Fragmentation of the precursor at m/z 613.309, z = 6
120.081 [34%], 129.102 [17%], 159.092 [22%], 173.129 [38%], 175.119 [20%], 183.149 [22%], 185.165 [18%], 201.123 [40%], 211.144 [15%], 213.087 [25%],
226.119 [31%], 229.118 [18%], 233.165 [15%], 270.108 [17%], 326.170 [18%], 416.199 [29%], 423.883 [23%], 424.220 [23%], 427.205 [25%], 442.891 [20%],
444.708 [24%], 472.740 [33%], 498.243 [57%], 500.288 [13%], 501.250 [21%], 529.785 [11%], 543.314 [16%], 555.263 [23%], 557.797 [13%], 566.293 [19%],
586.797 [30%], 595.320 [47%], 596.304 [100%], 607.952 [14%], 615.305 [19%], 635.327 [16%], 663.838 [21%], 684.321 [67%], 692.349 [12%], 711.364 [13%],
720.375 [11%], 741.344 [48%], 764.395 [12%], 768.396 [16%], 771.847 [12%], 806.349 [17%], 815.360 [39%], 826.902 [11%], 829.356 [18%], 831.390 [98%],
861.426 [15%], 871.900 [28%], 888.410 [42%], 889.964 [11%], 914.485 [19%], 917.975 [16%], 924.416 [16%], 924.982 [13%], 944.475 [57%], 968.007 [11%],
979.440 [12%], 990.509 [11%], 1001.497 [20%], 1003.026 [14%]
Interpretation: no confident match
Neutral mass: 3673.810 Da

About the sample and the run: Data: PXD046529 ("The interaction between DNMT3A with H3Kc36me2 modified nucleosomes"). organism=Homo sapiens. Cross-linking mass spectrometry of recombinant DNMT3A1 (residues 1-427) bound to H3Kc36me2-modified nucleosomes, to map the interfaces between the methyltransferase and the nucleosome. All runs come from one cross-linked complex and are repeat injections or replicates, with no condition groups. Recorded for this sample: material: recombinant DNMT3A1 (1-427) in complex with H3Kc36me2 nucleosomes; treatment: EDC/sulfo-NHS cross-linking; extract: gel bands above DNMT3A1 1-427, tryptic digest. The digestion used trypsin. The mass spectrometer was Orbitrap Fusion Lumos.